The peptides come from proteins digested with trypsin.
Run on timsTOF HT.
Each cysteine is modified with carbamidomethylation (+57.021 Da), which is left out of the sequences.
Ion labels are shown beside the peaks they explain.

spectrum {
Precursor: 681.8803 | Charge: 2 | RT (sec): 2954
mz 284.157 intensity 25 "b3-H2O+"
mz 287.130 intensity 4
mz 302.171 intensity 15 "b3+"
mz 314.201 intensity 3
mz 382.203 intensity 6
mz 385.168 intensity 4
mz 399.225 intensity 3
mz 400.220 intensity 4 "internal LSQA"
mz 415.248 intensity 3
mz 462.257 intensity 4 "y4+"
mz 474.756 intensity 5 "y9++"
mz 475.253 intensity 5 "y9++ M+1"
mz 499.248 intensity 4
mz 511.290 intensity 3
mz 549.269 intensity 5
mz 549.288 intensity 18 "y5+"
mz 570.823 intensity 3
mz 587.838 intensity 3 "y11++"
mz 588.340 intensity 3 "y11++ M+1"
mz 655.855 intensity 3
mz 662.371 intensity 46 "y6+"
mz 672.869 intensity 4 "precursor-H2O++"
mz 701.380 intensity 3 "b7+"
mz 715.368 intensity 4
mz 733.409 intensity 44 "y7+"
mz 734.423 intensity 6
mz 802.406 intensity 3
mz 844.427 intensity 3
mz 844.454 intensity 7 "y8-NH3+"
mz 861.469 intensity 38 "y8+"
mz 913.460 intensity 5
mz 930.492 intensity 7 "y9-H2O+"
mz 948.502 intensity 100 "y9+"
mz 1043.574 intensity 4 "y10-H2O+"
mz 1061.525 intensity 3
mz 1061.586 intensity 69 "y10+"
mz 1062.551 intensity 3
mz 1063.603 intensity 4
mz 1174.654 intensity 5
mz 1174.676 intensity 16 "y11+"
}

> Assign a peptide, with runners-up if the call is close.
STILSQALSDSIK - 99%

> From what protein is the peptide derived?
BAR domain-containing protein (NEF87_001895, A0ABY6HQ20), residues 180 to 192.

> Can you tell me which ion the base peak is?
Ion: y9+. m/z: 948.502. Corresponds to the last 9 residues (SQALSDSIK), charge 1+.